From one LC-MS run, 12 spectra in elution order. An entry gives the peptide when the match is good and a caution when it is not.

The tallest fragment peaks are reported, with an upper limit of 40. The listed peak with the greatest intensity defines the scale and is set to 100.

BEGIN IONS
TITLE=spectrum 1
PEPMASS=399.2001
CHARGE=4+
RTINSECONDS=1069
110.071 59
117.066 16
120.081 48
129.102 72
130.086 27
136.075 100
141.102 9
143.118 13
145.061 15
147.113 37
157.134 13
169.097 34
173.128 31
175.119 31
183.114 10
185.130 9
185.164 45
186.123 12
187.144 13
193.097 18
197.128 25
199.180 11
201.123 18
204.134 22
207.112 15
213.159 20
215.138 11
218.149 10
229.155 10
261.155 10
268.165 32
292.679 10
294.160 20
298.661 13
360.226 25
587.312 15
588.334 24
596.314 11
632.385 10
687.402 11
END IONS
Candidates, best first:
#1 SGGGSGHEPAHVGFIGK 0.75
Annotated peaks: 110.071 imm(H) | 117.066 a2 | 120.081 imm(F) | 129.102 y1-H2O | 130.086 y1-NH3 | 145.061 b2 | 147.113 y1 | 186.123 y2-H2O | 204.134 y2 | 261.155 y5++ | 587.312 y11-H2O++ | 596.314 y11++

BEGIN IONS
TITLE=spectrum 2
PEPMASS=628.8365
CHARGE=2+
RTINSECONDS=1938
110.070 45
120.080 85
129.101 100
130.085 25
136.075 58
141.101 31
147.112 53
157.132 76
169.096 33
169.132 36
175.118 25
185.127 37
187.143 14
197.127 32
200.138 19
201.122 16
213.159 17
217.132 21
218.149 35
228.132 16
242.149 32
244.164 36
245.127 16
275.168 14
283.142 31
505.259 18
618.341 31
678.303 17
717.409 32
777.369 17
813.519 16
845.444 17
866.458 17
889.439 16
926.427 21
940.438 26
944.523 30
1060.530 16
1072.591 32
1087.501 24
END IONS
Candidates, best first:
#1 PVGHTGTEFIAK 0.90
Annotated peaks: 110.070 imm(H) | 120.080 imm(F) | 129.101 y1-H2O | 130.085 y1-NH3 | 147.112 y1 | 169.132 a2 | 197.127 b2 | 200.138 y2-H2O | 201.122 y2-NH3 | 218.149 y2 | 866.458 y8 | 926.427 b9 | 1060.530 y10

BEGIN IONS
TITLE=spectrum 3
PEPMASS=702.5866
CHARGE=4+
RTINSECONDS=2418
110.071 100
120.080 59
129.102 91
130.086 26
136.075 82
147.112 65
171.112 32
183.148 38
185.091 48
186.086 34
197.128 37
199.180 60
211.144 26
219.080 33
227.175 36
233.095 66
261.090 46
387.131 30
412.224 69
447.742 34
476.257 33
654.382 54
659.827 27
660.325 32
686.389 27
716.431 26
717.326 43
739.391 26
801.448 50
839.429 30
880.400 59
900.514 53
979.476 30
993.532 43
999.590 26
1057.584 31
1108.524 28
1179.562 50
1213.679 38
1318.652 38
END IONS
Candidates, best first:
#1 EMLGQGDPLEQKYPLEVYGYHGAGR 0.90
Annotated peaks: 110.071 imm(H) | 136.075 imm(Y) | 186.086 int(GAG) | 233.095 a2 | 261.090 b2 | 659.827 y12++ | 660.325 y6 | 880.400 y8 | 979.476 y9 | 1108.524 y10 | 1318.652 y12

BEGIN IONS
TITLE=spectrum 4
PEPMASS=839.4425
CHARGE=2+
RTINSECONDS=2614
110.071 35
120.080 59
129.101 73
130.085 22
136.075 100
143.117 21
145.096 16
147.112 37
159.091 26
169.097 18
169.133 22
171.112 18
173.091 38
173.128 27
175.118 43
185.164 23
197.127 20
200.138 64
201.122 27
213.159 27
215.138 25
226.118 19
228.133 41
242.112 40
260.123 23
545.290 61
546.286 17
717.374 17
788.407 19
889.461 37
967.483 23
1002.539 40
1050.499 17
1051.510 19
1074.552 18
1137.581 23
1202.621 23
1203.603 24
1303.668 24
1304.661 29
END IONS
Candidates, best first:
#1 NLYN(deam)AVLTAATPETAK 0.60
#2 NLYNAVLTAATPETAK as its M+1 isotope 0.25
The 1 Da shift has two readings: isotope or deamidation.
Annotated peaks under the best match: 129.101 y1-H2O | 130.085 y1-NH3 | 136.075 imm(Y) | 147.112 y1 | 200.138 a2 | 201.122 y2-NH3 | 228.133 b2 | 545.290 y5 | 717.374 y7 | 788.407 y8 | 889.461 y9 | 1002.539 y10

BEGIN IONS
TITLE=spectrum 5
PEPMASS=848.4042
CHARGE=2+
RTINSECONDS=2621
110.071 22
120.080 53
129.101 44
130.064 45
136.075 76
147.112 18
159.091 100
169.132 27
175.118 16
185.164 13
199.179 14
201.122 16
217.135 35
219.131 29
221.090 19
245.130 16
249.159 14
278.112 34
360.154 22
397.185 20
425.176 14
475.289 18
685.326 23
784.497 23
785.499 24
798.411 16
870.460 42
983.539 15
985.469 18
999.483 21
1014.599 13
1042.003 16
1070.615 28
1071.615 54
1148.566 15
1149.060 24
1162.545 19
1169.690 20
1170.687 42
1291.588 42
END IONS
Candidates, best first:
#1 YLAEHALSNYEWTV 0.90
Annotated peaks: 110.071 imm(H) | 136.075 imm(Y) | 159.091 imm(W) | 201.122 y2-H2O | 219.131 y2 | 249.159 a2 | 685.326 b6 | 798.411 b7 | 999.483 b9 | 1162.545 b10 | 1291.588 b11

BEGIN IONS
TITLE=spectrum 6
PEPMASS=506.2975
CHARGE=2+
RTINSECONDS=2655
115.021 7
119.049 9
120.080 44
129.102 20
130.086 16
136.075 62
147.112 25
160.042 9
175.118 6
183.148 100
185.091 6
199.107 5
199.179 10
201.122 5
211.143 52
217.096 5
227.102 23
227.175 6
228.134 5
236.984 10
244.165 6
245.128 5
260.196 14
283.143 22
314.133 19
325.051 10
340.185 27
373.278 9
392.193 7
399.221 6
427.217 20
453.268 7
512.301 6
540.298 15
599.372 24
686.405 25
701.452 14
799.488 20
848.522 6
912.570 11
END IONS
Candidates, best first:
#1 YFLNLTLK 0.75
Annotated peaks: 120.080 imm(F) | 129.102 y1-H2O | 130.086 y1-NH3 | 136.075 imm(Y) | 147.112 y1 | 260.196 y2 | 283.143 a2 | 701.452 y6 | 848.522 y7

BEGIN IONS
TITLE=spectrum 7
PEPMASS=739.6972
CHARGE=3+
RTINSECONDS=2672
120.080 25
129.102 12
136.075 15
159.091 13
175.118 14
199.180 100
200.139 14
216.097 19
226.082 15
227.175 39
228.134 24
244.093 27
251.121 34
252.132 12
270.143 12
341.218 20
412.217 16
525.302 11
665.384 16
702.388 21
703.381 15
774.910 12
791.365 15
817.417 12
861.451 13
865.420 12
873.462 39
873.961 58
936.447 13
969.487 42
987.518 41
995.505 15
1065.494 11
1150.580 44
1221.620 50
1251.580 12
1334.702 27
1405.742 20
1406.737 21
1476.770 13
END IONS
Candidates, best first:
#1 MFSENYDYAERPAALILGR as its M+1 isotope 0.85
Annotated peaks: 120.080 imm(F) | 136.075 imm(Y) | 175.118 y1 | 251.121 a2 | 665.384 y12++ | 861.451 y15++ | 969.487 y17++

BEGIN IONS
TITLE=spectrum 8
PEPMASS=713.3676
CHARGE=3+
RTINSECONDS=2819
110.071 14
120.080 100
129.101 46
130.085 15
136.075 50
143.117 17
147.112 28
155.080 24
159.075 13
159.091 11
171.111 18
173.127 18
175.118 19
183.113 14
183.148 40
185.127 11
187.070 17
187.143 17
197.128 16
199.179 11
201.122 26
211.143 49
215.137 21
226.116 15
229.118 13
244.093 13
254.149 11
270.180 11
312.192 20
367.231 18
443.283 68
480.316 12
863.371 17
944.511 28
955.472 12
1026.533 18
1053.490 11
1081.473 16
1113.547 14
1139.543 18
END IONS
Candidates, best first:
#1 RVQDGC(cam)FFALPQSPQLFK 0.50
Annotated peaks: 120.080 b2-NH3++ | 129.101 y1-H2O | 130.085 y1-NH3 | 147.112 y1 | 863.371 b7 | 944.511 y8 | 1053.490 a9 | 1081.473 b9

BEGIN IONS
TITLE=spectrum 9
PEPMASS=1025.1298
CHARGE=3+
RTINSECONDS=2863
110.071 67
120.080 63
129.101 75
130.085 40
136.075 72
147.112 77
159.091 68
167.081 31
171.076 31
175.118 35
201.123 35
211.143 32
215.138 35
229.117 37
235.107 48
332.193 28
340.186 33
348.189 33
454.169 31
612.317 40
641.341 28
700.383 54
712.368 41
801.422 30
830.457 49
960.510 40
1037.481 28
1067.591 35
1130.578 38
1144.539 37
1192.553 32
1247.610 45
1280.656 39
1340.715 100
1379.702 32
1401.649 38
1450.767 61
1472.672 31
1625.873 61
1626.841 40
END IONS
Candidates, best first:
#1 DSGHGPAWC(cam)N(deam)SLFEDNAEHGLGLYLGQK 0.25
#2 DSGHGPAWC(cam)NSLFEDN(deam)AEHGLGLYLGQK 0.25
#3 DSGHGPAWC(cam)NSLFEDNAEHGLGLYLGQK as its M+1 isotope 0.05
#4 DSGHGPAWC(cam)NSLFEDNAEHGLGLYIGQK as its M+1 isotope 0.05
Annotated peaks under the best match: 110.071 imm(H) | 120.080 imm(F) | 129.101 y1-H2O | 130.085 y1-NH3 | 136.075 imm(Y) | 147.112 y1 | 159.091 imm(W) | 332.193 y3 | 348.189 int(SLF) | 454.169 b5 | 700.383 y13++

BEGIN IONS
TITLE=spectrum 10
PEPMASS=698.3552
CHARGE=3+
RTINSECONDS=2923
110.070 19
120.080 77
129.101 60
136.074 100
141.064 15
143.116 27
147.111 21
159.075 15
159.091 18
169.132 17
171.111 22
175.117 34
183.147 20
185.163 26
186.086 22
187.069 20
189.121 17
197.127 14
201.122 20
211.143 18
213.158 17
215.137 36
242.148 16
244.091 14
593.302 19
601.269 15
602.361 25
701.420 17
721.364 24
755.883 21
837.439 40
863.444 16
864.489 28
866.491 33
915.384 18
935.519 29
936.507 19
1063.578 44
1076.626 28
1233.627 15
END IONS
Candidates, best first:
#1 M(ox)PQDLQDAIGAAYVELGKR as its M+2 isotope 0.85
Annotated peaks: 136.074 imm(Y) | 175.117 y1 | 242.148 int(AIG) | 601.269 b5 | 602.361 y5 | 701.420 y6 | 864.489 y7 | 915.384 b8 | 935.519 y8 | 1063.578 y10

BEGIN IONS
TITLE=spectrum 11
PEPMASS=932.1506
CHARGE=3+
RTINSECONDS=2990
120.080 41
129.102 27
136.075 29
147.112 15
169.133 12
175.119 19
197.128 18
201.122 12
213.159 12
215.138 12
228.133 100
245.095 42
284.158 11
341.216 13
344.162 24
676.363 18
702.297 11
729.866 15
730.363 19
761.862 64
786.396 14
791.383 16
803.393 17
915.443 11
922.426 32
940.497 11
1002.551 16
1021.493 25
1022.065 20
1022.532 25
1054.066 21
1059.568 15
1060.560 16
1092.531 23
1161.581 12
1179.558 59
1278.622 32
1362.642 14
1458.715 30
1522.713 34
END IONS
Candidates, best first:
#1 AGLSDPNRPYGSFLFLGPTGVGKTELT 0.60
Annotated peaks: 120.080 imm(F) | 136.075 imm(Y) | 215.138 y2-H2O | 729.866 b14-NH3++ | 730.363 b14-NH3++ iso1 | 803.393 b15-NH3++ | 1002.551 y10 | 1059.568 y11 | 1362.642 b13 | 1458.715 b14-NH3

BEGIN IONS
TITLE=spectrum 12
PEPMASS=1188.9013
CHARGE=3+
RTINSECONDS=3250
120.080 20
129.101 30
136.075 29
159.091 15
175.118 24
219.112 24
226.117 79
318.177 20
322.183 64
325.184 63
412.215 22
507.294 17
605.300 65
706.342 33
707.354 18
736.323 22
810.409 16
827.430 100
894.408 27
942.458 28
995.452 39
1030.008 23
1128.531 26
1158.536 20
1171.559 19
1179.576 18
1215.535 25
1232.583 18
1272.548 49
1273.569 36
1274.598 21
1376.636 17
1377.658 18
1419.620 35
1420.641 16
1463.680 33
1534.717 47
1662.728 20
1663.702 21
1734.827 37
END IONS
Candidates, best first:
#1 YASANQTPLLIEATSNQVDQFGGYTGMTPADFR as its M+1 isotope 0.85
Annotated peaks: 120.080 imm(F) | 136.075 imm(Y) | 175.118 y1 | 219.112 y3++ | 322.183 y2 | 605.300 y5 | 706.342 y6 | 736.323 b7 | 894.408 y8 | 995.452 y9 | 1158.536 y10 | 1215.535 y11 | 1272.548 y12 | 1419.620 y13 | 1662.728 y15

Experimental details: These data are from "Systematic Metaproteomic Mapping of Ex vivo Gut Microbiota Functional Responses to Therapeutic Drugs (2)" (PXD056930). The study tests how 312 therapeutic compounds affect the metaproteomes of six ex vivo cultured human gut microbiota, looking at functional redundancy and antimicrobial resistance proteins. This deposit holds two label-free runs from the drug-screen plates. Sample details: organism: human gut metagenome; material: feces (ex vivo cultured gut microbiota). For digestion, trypsin was used. The instrument was Orbitrap Exploris 480, and the fragmentation method was HCD.